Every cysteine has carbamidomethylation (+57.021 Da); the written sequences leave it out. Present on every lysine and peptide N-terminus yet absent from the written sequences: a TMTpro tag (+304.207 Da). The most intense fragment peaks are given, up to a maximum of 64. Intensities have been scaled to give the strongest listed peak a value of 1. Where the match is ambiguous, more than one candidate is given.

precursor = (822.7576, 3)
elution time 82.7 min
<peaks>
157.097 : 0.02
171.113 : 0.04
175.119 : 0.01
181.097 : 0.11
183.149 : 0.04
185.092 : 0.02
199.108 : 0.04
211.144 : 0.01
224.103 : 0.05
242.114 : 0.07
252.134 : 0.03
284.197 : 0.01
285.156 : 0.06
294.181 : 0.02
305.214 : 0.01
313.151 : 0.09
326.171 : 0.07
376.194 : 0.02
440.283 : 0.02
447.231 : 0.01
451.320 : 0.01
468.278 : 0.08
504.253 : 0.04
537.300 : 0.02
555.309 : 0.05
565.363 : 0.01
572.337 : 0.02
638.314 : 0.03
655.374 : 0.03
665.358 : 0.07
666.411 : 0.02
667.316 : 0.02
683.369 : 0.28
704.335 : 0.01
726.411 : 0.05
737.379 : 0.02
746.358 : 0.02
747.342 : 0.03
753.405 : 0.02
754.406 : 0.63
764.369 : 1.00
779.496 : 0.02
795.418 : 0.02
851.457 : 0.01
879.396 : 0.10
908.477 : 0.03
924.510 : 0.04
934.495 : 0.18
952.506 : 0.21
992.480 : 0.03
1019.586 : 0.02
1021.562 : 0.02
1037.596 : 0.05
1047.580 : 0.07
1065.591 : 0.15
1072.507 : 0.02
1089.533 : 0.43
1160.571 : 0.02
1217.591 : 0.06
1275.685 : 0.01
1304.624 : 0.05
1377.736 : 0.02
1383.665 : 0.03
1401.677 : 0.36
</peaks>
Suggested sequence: YSQAPTLPSGAPLDPYGAGSGR (confidence 99%)
Modified residues: only the fixed ones | Formula: C103[13C]7H169N27[15N]2O35 | Calculated mass: 2465.2511 Da | Precursor mass error: -0.1 ppm | Share of listed intensity explained: 93% | Bond coverage: 19 of 21 | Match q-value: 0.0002 | Observed mass: 2465.251 Da
Fragment assignments: 157.097 [int. PS-CO], 171.113 [int. PT-CO], 175.119 [y1], 181.097 [int. PT-H2O], 183.149 [int. LP-CO], 185.092 [int. PS], 199.108 [int. PT], 211.144 [int. LP], 224.103 [int. PSG-H2O], 242.114 [int. PSG], 305.214 [tag ion], 313.151 [int. PSGA], 326.171 [int. PLD], 376.194 [y4], 440.283 [a1], 447.231 [y5], 468.278 [b1], 504.253 [y6], 537.300 [b2-H2O], 555.309 [b2], 655.374 [a3], 665.358 [b3-H2O], 667.316 [y7], 683.369 [b3], 726.411 [a4], 737.379 [b4-NH3], 746.358 [y8-H2O], 747.342 [y8-NH3], 754.406 [b4], 764.369 [y8], 851.457 [b5], 879.396 [y9], 924.510 [a6], 934.495 [b6-H2O], 952.506 [b6], 992.480 [y10], 1037.596 [a7], 1047.580 [b7-H2O], 1065.591 [b7], 1072.507 [y11-NH3], 1089.533 [y11], 1160.571 [y12], 1217.591 [y13], 1304.624 [y14], 1377.736 [b11], 1383.665 [y15-H2O], 1401.677 [y15]

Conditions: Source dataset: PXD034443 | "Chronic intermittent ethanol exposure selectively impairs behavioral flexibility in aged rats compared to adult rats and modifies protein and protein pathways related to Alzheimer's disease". Species sampled: Rattus norvegicus. Conditions of this sample: material: hippocampus; time: young adult (8 weeks old at start); tmt mix: ethanol gavage and water gavage rats; fraction: 2. Digestion: trypsin. Spectra were acquired on Q Exactive HF.